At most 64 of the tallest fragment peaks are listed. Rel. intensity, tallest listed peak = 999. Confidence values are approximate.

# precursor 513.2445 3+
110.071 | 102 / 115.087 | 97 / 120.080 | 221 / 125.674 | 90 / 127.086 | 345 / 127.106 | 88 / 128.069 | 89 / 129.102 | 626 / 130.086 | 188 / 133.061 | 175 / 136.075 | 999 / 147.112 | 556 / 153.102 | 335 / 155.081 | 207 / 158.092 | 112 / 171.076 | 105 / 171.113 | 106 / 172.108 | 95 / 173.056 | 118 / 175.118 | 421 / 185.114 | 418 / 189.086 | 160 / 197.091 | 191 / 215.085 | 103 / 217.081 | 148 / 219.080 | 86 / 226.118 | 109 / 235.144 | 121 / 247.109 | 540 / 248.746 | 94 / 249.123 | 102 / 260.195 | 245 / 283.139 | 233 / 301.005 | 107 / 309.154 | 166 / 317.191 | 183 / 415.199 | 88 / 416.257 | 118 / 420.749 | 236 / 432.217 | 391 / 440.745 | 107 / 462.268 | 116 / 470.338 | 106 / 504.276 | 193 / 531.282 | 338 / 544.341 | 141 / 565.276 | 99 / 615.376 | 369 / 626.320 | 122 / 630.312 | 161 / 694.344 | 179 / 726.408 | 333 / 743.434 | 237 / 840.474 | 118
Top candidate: SEVNSAGGAAYVDAAR
Match confidence: strong
Mods: none
Elemental formula: C63H100N20O25
Calculated mass: 1536.7168 Da
Mass error: -3.4 ppm
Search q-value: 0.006
Taxon: Nitrospira moscoviensis
Precursor neutral mass: 1536.712 Da
Stretches of unproven order: S1-E2, V3-A10
Peak annotations:
Imm-Y 136.075
y1-NH3 158.092
y1 175.118
a2 189.086
b2 217.081
y3 317.191
y4-NH3 415.199
y4 432.217
y5 531.282
y6 694.344

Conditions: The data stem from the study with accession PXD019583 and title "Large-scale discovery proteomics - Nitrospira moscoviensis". The origin of the sample is Nitrospira moscoviensis. Sample conditions: run type: fraction series; strain: M-1; genome: NZ_CP011801.1; material: cells; medium: NOB mineral salts medium with nitrite; setting: membrane bioreactor, steady state; extract: soluble protein fraction, high pH reversed-phase fractionated; fraction: high pH fraction 2. Digested with trypsin. Instrument of acquisition: Q Exactive.